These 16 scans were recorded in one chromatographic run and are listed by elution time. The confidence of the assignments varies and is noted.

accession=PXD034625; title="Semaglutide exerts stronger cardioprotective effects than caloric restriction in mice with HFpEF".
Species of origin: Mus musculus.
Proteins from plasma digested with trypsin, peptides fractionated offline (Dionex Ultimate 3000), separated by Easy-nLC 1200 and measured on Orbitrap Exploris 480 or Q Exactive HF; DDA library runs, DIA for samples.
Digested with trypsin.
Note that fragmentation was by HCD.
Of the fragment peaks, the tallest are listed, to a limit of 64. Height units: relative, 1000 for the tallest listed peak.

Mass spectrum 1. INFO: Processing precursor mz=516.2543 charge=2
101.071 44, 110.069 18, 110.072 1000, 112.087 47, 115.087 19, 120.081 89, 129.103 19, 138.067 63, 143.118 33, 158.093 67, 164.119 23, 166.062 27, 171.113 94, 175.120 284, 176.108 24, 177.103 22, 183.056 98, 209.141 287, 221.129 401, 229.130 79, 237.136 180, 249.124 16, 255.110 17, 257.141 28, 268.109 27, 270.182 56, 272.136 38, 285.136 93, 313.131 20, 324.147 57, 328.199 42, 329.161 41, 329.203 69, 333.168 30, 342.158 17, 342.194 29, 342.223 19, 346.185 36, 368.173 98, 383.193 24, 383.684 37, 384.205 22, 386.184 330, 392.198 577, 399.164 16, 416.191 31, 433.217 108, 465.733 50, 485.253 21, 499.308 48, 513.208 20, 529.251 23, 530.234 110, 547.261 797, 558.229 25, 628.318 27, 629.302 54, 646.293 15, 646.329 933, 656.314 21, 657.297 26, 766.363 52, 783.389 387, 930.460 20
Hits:
1) TFHVNSGNR (near certain, 99%)
Mods: none; Error: -0.4 ppm; Organism: Mus musculus
Annotation: y1 175.12; y3 346.19; y4 433.22; y5 547.26; y6 646.33; y7 783.39; y7++ 392.20; y8 930.46; y8++ 465.73; b2 249.12; b3 386.18; b4 485.25; y1-NH3 158.09; y2-NH3 272.14; y3-NH3 329.16; y4-NH3 416.19; y5-H2O 529.25; y5-NH3 530.23; y6-H2O 628.32; y6-NH3 629.30; y7-NH3 766.36; y7-H2O++ 383.19; y7-NH3++ 383.68; b3-H2O 368.17; a2 221.13; internal HV-CO 209.14; internal HV 237.14; internal FH-CO 257.14; internal FH 285.14; internal FHV 384.21; immonium H 110.07; immonium R-NH3 112.09; immonium F 120.08

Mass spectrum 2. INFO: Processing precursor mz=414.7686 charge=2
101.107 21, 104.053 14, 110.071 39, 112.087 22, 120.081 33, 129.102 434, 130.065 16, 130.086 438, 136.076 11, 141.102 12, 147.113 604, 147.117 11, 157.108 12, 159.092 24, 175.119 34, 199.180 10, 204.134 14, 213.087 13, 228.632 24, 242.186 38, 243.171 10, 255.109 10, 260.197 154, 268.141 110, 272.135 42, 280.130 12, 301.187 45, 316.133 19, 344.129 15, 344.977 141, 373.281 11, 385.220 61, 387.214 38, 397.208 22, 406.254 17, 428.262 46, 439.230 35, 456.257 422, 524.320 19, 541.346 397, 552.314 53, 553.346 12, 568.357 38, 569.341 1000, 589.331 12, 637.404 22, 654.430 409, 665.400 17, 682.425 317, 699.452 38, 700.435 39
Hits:
1) RLDALLK (toss-up, 40%)
2) VREALLK (long shot, 5%)
Different peptides fit this precursor.
Annotation for the first candidate: y1 147.11; y2 260.20; y3 373.28; b3 385.22; b4 456.26; b4++ 228.63; b5 569.34; b6 682.43; y1-H2O 129.10; y1-NH3 130.09; y2-H2O 242.19; y2-NH3 243.17; b4-NH3 439.23; b5-NH3 552.31; b6-NH3 665.40; a4 428.26; a5 541.35; a6 654.43; p-NH3++ 406.25; immonium K 101.11; immonium R-NH3 112.09

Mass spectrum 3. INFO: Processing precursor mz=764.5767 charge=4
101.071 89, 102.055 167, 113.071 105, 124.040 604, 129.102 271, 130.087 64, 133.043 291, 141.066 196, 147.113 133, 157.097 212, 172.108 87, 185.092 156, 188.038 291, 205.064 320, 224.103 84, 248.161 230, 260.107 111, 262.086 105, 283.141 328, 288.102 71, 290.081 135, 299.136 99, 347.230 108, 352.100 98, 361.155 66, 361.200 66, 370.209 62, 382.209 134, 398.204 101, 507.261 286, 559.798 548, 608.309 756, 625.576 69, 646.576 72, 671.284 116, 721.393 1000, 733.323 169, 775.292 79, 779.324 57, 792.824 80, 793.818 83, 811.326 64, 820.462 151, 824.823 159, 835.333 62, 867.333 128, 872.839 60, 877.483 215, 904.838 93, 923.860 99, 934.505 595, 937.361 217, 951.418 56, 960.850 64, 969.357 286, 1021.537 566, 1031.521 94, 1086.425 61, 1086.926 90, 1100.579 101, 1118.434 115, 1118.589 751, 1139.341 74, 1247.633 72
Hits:
1) GM[Oxidation]M[Oxidation]C[Carbamidomethyl]QDHSC[Carbamidomethyl]KPGQVC[Carbamidomethyl]EPSGGVLTC[Carbamidomethyl]VTK (near certain, 99%)
Mods: oxidation on M2, oxidation on M3, carbamidomethylation on C4, carbamidomethylation on C9, carbamidomethylation on C15 and carbamidomethylation on C24; Error: -0.6 ppm
Annotation: y1 147.11; y2 248.16; y3 347.23; y4 507.26; y5 608.31; y6 721.39; y6++ 361.20; y7 820.46; y8 877.48; y9 934.51; y10 1021.54; y11 1118.59; y11++ 559.80; y12 1247.63; b2 205.06; b3 352.10; b9 1139.34; b13++ 775.29; b14++ 824.82; b15++ 904.84; b16++ 969.36; b16+++ 646.58; y1-H2O 129.10; y1-NH3 130.09; y11-H2O 1100.58; b2-CH4SO 141.07; b3-CH4SO 288.10; b16-NH3++ 960.85; internal GV 157.10; internal PS 185.09; internal VC[Carbamidomethyl] 260.11; internal TC[Carbamidomethyl] 262.09; internal PGQ 283.14; internal C[Carbamidomethyl]E 290.08; internal PSGG 299.14; internal TC[Carbamidomethyl]V 361.16; internal PGQV 382.21; internal PSGGV 398.20; internal PGQVC[Carbamidomethyl]E 671.28; immonium Q 101.07; immonium E 102.06; immonium C(cam) 133.04

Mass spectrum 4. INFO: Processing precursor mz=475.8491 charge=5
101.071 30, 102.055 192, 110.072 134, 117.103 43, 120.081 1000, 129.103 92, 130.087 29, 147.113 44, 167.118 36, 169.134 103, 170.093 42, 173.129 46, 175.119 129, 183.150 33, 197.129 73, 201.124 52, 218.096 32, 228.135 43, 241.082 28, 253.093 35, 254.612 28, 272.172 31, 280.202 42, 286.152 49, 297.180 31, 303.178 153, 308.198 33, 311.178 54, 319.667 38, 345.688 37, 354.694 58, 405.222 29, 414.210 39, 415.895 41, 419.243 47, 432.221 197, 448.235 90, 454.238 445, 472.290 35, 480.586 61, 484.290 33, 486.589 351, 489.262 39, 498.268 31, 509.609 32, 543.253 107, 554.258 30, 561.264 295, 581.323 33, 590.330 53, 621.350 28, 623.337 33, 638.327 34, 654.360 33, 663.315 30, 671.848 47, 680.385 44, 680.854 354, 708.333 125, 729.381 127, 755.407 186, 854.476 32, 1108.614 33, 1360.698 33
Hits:
1) LRVDHSVTSLHDPPLFEEQR (near certain, 99%)
Mods: none; Error: +2.6 ppm
Annotation: y1 175.12; y2 303.18; y3 432.22; y4 561.26; y5 708.33; b4 484.29; b5 621.35; b5++ 311.18; b6++ 354.69; b9++ 498.27; b10 1108.61; b11++ 623.34; b11+++ 415.90; b12 1360.70; b12++ 680.85; b12+++ 454.24; b13++ 729.38; b13+++ 486.59; y2-NH3 286.15; y3-H2O 414.21; y4-H2O 543.25; b6-H2O++ 345.69; b9-H2O++ 489.26; b12-H2O++ 671.85; internal VT-CO 173.13; internal VT 201.12; internal DH 253.09; internal PPL 308.20; immonium Q 101.07; immonium E 102.06; immonium H 110.07; immonium F 120.08

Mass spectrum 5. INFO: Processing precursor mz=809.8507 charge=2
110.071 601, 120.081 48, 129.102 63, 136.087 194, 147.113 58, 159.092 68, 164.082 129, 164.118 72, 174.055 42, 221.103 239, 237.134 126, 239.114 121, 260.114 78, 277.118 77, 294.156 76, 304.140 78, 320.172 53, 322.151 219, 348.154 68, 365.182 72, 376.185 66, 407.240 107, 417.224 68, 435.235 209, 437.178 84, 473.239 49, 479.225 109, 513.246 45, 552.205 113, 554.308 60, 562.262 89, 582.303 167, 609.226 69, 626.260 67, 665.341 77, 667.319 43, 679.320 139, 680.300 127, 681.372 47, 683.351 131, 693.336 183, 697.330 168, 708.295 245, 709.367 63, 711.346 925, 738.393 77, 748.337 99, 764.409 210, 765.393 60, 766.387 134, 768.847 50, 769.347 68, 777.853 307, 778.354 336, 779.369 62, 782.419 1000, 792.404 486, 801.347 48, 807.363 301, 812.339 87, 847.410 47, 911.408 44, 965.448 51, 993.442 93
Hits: no peptide assigned

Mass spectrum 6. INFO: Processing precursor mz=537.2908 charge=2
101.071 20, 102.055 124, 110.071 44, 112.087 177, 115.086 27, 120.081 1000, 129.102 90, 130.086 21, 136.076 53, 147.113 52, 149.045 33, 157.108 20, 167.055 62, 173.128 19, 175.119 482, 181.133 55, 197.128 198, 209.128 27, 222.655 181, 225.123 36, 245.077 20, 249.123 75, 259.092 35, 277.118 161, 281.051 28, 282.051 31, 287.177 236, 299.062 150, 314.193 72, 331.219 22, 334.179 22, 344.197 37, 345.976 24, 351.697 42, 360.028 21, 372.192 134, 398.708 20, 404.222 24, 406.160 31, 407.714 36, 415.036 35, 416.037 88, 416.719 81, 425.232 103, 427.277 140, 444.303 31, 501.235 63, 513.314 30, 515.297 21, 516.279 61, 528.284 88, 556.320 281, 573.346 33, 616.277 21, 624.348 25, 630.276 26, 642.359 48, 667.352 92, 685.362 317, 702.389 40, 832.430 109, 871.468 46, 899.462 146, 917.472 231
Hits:
1) [Gln->pyro-Glu]-QLFEELRR (very likely, 90%)
Mods: cyclisation to pyroglutamate on the N-terminus; Error: +0.5 ppm
Annotation: y1 175.12; y2 331.22; y3 444.30; y4 573.35; y4++ 287.18; y5 702.39; y5++ 351.70; y6++ 425.23; b2 225.12; b3 372.19; b4 501.24; b5 630.28; b7 899.46; y1-H2O 157.11; y2-NH3 314.19; y3-NH3 427.28; y4-NH3 556.32; y5-NH3 685.36; y6-NH3 832.43; y6-NH3++ 416.72; a2 197.13; a3 344.20; a7 871.47; p-H2O++ 528.28; internal FE-CO 249.12; internal EE 259.09; internal FE 277.12; internal FEE 406.16; immonium Q 101.07; immonium E 102.06; immonium R-NH3 112.09; immonium F 120.08

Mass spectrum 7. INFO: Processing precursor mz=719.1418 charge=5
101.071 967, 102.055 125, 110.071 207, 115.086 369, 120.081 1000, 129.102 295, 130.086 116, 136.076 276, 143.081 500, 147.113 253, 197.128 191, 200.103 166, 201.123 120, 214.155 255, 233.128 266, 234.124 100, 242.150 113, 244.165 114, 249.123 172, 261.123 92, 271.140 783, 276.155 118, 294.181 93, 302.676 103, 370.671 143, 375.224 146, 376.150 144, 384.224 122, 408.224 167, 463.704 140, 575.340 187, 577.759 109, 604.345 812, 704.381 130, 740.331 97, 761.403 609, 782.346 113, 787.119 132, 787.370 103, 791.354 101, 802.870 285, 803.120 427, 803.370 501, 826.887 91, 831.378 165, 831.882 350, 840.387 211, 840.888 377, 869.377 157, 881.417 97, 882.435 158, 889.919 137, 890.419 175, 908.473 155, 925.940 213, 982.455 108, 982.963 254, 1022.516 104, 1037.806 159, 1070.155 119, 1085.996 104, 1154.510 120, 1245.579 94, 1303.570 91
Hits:
1) AAQLPYDVQHADIDYM[Oxidation]DQKKDFTYDPVNFK (very likely, 90%)
Mods: oxidation on M16; Error: +1.7 ppm; Organism: Mus musculus
Annotation: y1 147.11; y2 294.18; y3 408.22; y5 604.35; y5++ 302.68; y7 882.44; y10 1245.58; y25+++ 1037.81; y26+++ 1070.16; b2 143.08; b3 271.14; b4 384.22; y1-H2O 129.10; y1-NH3 130.09; a2 115.09; internal PYD 376.15; internal PYDVQH 740.33; immonium Q 101.07; immonium H 110.07; immonium F 120.08; immonium Y 136.08

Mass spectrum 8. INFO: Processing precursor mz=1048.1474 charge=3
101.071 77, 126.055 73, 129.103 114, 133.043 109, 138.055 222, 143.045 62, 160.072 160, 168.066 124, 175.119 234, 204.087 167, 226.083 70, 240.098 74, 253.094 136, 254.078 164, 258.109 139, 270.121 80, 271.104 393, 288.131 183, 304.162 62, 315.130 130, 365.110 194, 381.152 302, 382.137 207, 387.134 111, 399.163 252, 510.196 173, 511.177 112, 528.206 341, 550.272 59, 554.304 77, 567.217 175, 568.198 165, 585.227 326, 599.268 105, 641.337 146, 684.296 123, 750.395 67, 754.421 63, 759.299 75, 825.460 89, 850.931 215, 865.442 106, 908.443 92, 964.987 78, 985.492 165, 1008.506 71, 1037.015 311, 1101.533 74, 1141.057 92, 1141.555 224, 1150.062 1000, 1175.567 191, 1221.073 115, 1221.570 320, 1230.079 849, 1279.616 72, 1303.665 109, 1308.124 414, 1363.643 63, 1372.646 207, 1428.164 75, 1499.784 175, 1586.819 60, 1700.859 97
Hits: no reliable match

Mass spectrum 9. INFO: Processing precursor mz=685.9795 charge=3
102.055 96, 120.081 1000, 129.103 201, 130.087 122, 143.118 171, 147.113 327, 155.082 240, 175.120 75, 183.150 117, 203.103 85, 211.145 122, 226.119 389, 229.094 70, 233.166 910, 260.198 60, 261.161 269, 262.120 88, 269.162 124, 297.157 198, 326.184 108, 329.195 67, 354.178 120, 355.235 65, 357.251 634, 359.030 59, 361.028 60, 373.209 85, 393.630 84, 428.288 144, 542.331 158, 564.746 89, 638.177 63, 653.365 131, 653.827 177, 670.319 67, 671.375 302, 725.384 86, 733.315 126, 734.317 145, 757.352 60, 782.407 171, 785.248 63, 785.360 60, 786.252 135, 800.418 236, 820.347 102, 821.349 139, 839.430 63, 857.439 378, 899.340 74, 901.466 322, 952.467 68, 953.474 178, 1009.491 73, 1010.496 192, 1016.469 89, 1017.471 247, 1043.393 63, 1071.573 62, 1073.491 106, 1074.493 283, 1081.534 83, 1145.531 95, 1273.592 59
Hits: no confident match

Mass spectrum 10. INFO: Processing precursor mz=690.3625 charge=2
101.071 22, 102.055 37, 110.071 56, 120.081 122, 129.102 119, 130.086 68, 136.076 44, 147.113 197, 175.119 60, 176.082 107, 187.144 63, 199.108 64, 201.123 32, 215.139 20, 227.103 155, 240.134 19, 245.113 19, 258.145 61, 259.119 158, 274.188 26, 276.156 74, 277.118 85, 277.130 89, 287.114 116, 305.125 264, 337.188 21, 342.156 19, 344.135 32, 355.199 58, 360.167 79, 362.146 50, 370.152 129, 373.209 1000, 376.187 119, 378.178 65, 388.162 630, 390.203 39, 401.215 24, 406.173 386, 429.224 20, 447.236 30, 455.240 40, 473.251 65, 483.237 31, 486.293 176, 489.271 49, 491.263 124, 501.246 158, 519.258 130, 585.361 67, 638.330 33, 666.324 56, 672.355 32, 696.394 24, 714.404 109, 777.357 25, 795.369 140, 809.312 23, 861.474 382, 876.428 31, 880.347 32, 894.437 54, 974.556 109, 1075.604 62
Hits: no confident match

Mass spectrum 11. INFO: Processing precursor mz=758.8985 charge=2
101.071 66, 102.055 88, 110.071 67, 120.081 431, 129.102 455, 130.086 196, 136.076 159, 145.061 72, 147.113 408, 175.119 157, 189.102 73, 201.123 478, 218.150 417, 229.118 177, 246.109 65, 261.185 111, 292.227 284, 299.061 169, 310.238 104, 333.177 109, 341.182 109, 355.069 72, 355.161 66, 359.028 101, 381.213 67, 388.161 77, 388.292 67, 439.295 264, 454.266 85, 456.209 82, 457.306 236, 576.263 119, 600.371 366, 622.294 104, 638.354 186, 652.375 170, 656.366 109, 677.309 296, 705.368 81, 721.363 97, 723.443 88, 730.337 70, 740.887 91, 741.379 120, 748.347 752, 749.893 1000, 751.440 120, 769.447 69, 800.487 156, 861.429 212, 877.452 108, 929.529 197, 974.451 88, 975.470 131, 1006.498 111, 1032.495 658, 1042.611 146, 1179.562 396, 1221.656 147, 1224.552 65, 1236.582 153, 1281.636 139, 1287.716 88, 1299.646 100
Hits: none found

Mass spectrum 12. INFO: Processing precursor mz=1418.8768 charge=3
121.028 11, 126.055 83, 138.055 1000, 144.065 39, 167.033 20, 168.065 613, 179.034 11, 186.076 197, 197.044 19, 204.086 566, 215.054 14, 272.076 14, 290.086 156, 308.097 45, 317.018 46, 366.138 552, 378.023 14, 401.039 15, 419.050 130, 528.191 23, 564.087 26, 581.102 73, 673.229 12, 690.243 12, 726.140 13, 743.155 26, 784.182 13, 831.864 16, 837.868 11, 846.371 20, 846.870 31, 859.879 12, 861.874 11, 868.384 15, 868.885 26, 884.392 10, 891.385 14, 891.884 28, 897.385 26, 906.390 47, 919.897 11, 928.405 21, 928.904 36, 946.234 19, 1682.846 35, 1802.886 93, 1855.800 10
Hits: no confident match

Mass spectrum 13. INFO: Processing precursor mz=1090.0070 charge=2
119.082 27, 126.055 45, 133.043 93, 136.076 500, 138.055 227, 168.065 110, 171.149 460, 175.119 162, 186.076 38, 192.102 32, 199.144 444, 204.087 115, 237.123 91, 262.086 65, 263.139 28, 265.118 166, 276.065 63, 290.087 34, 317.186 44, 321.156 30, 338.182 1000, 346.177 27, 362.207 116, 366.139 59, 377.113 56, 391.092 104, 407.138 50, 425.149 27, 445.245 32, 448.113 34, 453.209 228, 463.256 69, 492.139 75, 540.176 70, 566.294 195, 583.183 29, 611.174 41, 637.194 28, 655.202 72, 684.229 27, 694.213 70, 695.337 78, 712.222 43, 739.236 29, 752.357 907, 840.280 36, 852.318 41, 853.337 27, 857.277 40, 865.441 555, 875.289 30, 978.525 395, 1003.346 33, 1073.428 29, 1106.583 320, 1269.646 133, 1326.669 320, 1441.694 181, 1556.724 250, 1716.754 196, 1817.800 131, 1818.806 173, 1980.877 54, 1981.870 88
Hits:
1) VVYTC[Carbamidomethyl]DDGYQLLGEIDYR (near certain, 99%)
Mods: carbamidomethylation on C5; Error: +2.5 ppm; Organism: Mus musculus
Annotation: y1 175.12; y2 338.18; y3 453.21; y4 566.29; y5 695.34; y6 752.36; y7 865.44; y8 978.53; y9 1106.58; y10 1269.65; y11 1326.67; y12 1441.69; y13 1556.72; y14 1716.75; y15 1817.80; y16 1980.88; b2 199.14; b3 362.21; b4 463.26; b7 853.34; b9 1073.43; y2-NH3 321.16; b4-H2O 445.25; a2 171.15; internal YT-CO 237.12; internal TC[Carbamidomethyl] 262.09; internal VY 263.14; internal YT 265.12; internal C[Carbamidomethyl]D 276.07; internal TC[Carbamidomethyl]D 377.11; internal C[Carbamidomethyl]DD 391.09; internal YTC[Carbamidomethyl]-H2O 407.14; internal YTC[Carbamidomethyl] 425.15; internal C[Carbamidomethyl]DDG 448.11; internal TC[Carbamidomethyl]DD 492.14; internal YTC[Carbamidomethyl]D 540.18; immonium C(cam) 133.04; immonium Y 136.08; y15 iso1 1818.81; y16 iso1 1981.87

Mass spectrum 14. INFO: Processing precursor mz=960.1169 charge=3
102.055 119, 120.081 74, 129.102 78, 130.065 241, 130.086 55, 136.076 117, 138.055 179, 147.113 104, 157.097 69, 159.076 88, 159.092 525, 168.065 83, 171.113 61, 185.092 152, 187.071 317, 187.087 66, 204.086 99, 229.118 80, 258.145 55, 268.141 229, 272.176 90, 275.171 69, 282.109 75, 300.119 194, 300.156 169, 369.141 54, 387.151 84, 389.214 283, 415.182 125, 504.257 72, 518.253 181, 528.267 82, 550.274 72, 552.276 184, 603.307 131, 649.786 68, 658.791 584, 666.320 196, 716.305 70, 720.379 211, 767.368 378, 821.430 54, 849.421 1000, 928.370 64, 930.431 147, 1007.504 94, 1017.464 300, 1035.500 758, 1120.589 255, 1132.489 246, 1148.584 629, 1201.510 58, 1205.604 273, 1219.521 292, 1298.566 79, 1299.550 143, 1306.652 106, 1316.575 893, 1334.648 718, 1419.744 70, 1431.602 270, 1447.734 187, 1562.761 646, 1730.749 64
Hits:
1) [Gln->pyro-Glu]-QRPGQGLEWIGEIDPSDSYTNYNQK (near certain, 99%)
Mods: cyclisation to pyroglutamate on the N-terminus; Error: +2.9 ppm
Annotation: y1 147.11; y2 275.17; y3 389.21; y4 552.28; y5 666.32; y6 767.37; y7 930.43; y8 1017.46; y9 1132.49; y10 1219.52; y11 1316.58; y11++ 658.79; y12 1431.60; y12++ 716.31; y15 1730.75; b2 268.14; b5 550.27; b7 720.38; b8 849.42; b9 1035.50; b9++ 518.25; b10 1148.58; b11 1205.60; b11++ 603.31; b12 1334.65; b13 1447.73; b14 1562.76; y1-H2O 129.10; y1-NH3 130.09; y2-NH3 258.15; y10-H2O 1201.51; y11-H2O 1298.57; y11-NH3 1299.55; y11-H2O++ 649.79; a8 821.43; a9 1007.50; a10 1120.59; a12 1306.65; a13 1419.74; internal PS-CO 157.10; internal GE-CO 159.08; internal GL 171.11; internal PS 185.09; internal GE 187.07; internal ID 229.12; internal DPS-H2O 282.11; internal DPS 300.12; internal GLE 300.16; internal PSDS 387.15; internal GEID 415.18; immonium E 102.06; immonium Y 136.08; immonium W 159.09

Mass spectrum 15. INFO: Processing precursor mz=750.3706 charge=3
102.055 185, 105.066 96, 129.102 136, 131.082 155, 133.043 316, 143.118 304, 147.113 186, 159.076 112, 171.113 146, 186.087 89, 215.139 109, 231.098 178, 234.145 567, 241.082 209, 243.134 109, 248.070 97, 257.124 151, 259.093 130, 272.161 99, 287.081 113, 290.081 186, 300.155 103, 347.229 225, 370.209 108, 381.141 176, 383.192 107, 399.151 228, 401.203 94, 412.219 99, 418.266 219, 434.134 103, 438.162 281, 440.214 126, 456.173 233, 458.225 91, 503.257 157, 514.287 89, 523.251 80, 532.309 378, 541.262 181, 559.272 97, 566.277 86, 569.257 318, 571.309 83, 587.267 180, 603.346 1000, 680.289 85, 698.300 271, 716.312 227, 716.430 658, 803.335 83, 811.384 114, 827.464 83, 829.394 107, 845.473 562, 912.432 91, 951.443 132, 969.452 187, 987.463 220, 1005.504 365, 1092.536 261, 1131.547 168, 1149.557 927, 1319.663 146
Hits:
1) EEGTGIELTGIGSC[Carbamidomethyl]EIANALSK (near certain, 99%)
Mods: carbamidomethylation on C14; Error: +0.3 ppm; Organism: Mus musculus
Annotation: y1 147.11; y2 234.15; y3 347.23; y4 418.27; y5 532.31; y6 603.35; y7 716.43; y8 845.47; y9 1005.50; y9++ 503.26; y10 1092.54; y11 1149.56; y13 1319.66; b2 259.09; b6 587.27; b7 716.31; b8 829.39; b10 987.46; y1-H2O 129.10; y8-H2O 827.46; y11-H2O 1131.55; y11-H2O++ 566.28; b2-H2O 241.08; b4-H2O 399.15; b5-H2O 456.17; b6-H2O 569.26; b7-H2O 698.30; b8-H2O 811.38; b9-H2O 912.43; b10-H2O 969.45; a1 102.06; a2 231.10; a6 559.27; internal GT-CO 131.08; internal GI-CO 143.12; internal GT 159.08; internal GI 171.11; internal AN 186.09; internal LT 215.14; internal IE 243.13; internal SC[Carbamidomethyl] 248.07; internal ANA 257.12; internal TGI 272.16; internal C[Carbamidomethyl]E 290.08; internal GIE 300.16; internal IANA 370.21; internal TGIE 401.20; internal GSC[Carbamidomethyl]E 434.13; immonium C(cam) 133.04

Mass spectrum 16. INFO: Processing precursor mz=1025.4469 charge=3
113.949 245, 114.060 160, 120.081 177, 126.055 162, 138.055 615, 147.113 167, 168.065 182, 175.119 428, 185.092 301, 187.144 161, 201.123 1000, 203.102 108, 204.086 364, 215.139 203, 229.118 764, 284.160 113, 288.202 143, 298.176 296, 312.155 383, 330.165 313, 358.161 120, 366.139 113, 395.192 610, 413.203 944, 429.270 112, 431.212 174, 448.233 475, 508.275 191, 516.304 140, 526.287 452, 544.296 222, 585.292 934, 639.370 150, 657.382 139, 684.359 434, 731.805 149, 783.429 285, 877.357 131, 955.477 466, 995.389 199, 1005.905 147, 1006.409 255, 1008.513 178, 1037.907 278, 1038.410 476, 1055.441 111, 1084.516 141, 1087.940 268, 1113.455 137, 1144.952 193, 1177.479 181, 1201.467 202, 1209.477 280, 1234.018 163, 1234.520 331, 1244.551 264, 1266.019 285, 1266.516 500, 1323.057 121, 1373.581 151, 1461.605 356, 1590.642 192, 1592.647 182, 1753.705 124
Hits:
1) DLTTLLEDVSSM[Oxidation]YEGC[Carbamidomethyl]C[Carbamidomethyl]EGDVVHC[Carbamidomethyl]IR (near certain, 99%)
Mods: oxidation on M12, carbamidomethylation on C16, carbamidomethylation on C17 and carbamidomethylation on C24; Error: +1.7 ppm; Organism: Mus musculus
Annotation: y1 175.12; y2 288.20; y3 448.23; y4 585.29; y5 684.36; y6 783.43; y8 955.48; y9 1084.52; y10 1244.55; y12 1461.61; y13 1590.64; y14 1753.71; y14++ 877.36; y17++ 1037.91; y19++ 1144.95; y20++ 1209.48; y21++ 1266.02; b2 229.12; b3 330.17; b4 431.21; b5 544.30; b6 657.38; y17-CH4SO++ 1005.91; y20-CH4SO++ 1177.48; y21-CH4SO++ 1234.02; b3-H2O 312.16; b4-H2O 413.20; b5-H2O 526.29; b6-H2O 639.37; a2 201.12; a5 516.30; internal TT-H2O 185.09; internal LT-CO 187.14; internal TT 203.10; internal LT 215.14; internal LED 358.16; internal LTTL 429.27; y17-CH4SO++ iso1 1006.41; y17++ iso1 1038.41; y21-CH4SO++ iso1 1234.52; y21++ iso1 1266.52